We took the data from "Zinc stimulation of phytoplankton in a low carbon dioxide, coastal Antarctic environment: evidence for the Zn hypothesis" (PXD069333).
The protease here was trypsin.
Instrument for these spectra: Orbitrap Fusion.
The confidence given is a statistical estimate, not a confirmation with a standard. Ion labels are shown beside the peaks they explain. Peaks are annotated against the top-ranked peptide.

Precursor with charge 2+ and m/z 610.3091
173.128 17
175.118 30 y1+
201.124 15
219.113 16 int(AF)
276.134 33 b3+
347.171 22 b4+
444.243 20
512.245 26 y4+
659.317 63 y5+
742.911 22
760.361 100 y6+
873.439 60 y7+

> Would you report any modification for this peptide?
Modifications to report: none.

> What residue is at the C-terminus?
It is arginine (R).

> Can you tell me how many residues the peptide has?
Peptide length = 11 residues.

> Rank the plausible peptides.
GAFALTFSYSR, probability 99%